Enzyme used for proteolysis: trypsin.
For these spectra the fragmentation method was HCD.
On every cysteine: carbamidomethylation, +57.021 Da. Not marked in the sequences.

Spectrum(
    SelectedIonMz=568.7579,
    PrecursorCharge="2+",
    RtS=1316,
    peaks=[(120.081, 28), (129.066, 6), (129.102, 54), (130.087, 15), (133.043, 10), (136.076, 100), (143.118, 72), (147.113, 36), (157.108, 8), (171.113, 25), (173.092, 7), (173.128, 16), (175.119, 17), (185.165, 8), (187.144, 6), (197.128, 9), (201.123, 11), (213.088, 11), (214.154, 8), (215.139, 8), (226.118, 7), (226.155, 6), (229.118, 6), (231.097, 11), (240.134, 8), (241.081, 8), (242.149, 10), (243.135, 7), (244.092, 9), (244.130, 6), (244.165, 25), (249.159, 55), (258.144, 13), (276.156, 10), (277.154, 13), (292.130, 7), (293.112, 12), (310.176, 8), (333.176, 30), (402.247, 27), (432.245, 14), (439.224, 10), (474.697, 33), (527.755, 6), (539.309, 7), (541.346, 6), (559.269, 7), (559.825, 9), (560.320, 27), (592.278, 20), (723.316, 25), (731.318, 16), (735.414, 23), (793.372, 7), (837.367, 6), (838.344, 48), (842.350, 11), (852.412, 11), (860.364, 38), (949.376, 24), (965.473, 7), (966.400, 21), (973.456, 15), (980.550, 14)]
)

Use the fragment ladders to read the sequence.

The 2+ precursor ion, m/z 568.7579, has neutral mass 1135.501 Da.

y ladder, read from the C-terminal end, beginning with water plus a proton (19.018):
y1 147.113: +128.095 = K
y2 276.156: +129.043 = E
y3 333.176: +57.020 = G
y4 432.245: +99.069 = V
y5 592.278: +160.033 = C(+57.02)
y6 723.316: +131.038 = M
y7 838.344: +115.028 = D
y8 966.400: +128.056 = Q
Taking the last y ion from MH+ leaves 170.11 = perhaps A + V, or G + L/I (order unknown)

So far the sequence reads [gap 170.11]QDMCVGEK, with masses in place of the unread parts.

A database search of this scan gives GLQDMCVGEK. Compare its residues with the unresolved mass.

- GL: calculated 170.106, observed 170.11
The peptide's calculated mass is 1135.500 Da.

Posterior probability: 99%
Peak labels:
- 147.11: y1
- 276.16: y2
- 333.18: y3
- 432.25: y4
- 592.28: y5
- 723.32: y6
- 838.34: y7
- 966.40: y8
- 171.11: b2
- 129.10: y1-H2O
- 130.09: y1-NH3
- 258.14: y2-H2O
- 949.38: y8-NH3
- 474.70: y8-H2O 2+
- 143.12: a2
- 133.04: imm C(cam)